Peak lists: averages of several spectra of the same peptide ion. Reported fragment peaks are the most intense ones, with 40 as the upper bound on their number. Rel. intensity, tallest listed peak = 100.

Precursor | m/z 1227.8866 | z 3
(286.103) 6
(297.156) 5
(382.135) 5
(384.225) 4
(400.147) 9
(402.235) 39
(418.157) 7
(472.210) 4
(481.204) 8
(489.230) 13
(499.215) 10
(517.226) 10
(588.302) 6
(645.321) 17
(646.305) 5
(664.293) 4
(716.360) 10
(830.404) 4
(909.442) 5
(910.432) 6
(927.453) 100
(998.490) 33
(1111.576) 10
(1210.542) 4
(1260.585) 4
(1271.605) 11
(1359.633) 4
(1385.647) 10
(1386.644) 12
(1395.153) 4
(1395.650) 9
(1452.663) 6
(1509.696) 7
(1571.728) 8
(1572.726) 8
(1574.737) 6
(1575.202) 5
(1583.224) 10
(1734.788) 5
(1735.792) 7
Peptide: SSEGGVFNN(deam)AAQVWNHTFYWNC(cam)LAPNAGGEPTGK
Probability correct: 60%
Alternative assignments: SSEGGVFN(deam)NAAQVWNHTFYWNC(cam)LAPNAGGEPTGK (confidence 15%); SSEGGVFNNAAQVWN(deam)HTFYWNC(cam)LAPNAGGEPTGK (confidence 15%); SSEGGVFNNAAQVWNHTFYWN(deam)C(cam)LAPNAGGEPTGK (confidence 5%)
These differ only in where the modification sits.
Peaks accounted for (first sequence):
ion	m/z
b3-H2O	286.103
y4-H2O	384.225
b5-H2O	400.147
y4	402.235
b5	418.157
a6	489.230
b6-H2O	499.215
b6	517.226
y6	588.302
y7	645.321
b7	664.293
y8	716.360
y9	830.404
y10-H2O	909.442
y10-NH3	910.432
y10	927.453
y11	998.490
y12	1111.576
y21++	1210.542
y13	1271.605
y24++	1359.633
y14	1385.647
y25-NH3++	1386.644
y25++	1395.153
y25++ M+1	1395.650
y26++	1452.663
y27++	1509.696
y15	1571.728
y15 M+1	1572.726
y28++	1583.224
y16	1734.788
y16 M+1	1735.792

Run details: Origin (species): Escherichia coli. Precursor fragmentation: HCD.